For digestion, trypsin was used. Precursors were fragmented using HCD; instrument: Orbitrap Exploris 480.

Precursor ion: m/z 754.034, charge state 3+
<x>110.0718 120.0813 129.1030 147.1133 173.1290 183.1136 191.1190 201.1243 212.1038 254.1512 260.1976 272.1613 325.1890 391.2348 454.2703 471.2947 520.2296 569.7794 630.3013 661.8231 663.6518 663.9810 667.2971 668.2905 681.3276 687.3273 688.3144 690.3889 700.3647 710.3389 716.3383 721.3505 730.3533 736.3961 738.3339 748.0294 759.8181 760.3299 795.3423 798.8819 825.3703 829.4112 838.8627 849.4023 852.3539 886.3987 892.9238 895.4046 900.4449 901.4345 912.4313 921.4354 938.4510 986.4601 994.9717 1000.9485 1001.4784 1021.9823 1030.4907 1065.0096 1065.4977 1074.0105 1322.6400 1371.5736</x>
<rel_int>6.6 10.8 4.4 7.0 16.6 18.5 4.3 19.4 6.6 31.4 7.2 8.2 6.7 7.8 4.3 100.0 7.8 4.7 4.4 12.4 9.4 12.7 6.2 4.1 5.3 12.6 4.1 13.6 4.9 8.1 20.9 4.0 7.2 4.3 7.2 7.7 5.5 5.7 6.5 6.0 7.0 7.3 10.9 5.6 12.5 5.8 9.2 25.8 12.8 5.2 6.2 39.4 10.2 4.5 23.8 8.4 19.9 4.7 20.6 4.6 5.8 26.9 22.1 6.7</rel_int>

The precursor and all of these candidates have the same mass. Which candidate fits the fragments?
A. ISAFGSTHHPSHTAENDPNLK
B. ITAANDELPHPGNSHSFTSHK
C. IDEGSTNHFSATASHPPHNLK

Select A (ISAFGSTHHPSHTAENDPNLK). The b and y ion matches total 24 for A, 3 for B and 5 for C.

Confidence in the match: 0.99
Peak labels:
immonium H	110.0718
immonium F	120.0813
y1-H2O+	129.1030
y1+	147.1133
a2+	173.1290
b2-H2O+	183.1136
b2+	201.1243
internal PN	212.1038
b3-H2O+	254.1512
y2+	260.1976
b3+	272.1613
internal PNL	325.1890
y4-NH3+	454.2703
y4+	471.2947
y10++	569.7794
b12++	630.3013
y12++	661.8231
y18+++	663.6518
y18+++ isotope	663.9810
y19+++	687.3273
y6+	700.3647
b14++	716.3383
y13-H2O++	721.3505
y13++	730.3533
precursor-H2O+++	748.0294
y14++	798.8819
y7+	829.4112
y15++	849.4023
b17-H2O++	886.3987
y16++	892.9238
b17++	895.4046
y8+	900.4449
y17-H2O++	912.4313
y17++	921.4354
b9+	938.4510
y18-NH3++	986.4601
y18++	994.9717
b19++	1000.9485
y19-NH3++	1021.9823
y19++	1030.4907
y20-NH3++	1065.4977
y20++	1074.0105
y12+	1322.6400